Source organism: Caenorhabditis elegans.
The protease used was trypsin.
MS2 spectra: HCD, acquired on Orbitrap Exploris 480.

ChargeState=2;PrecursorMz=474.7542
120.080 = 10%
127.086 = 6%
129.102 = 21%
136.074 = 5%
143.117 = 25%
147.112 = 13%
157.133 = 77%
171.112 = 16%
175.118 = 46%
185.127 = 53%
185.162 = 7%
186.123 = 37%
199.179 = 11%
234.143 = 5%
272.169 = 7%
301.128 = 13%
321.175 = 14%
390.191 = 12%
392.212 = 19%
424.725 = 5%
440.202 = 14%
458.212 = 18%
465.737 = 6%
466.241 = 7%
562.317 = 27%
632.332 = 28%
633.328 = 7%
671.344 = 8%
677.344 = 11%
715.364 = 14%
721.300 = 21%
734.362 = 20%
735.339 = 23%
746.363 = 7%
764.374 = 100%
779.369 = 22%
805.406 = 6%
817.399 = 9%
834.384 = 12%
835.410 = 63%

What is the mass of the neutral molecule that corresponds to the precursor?
By the relation M = (m/z − 1.00728) × 2, M is 947.494 Da.

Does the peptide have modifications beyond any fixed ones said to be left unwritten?
No, none.

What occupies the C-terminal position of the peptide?
It is lysine (K).

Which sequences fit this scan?
IASDGIASSK
Probability: 99%

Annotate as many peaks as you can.
147.112 is y1; 234.143 is y2; 321.175 is y3; 392.212 is y4; 562.317 is y6; 677.344 is y7; 764.374 is y8; 835.410 is y9; 185.127 is b2; 715.364 is b8; 129.102 is y1-H2O; 746.363 is y8-H2O; 817.399 is y9-H2O; 157.133 is a2; 466.241 is parent-NH3++; 143.117 is int(GI-CO); 171.112 is int(GI)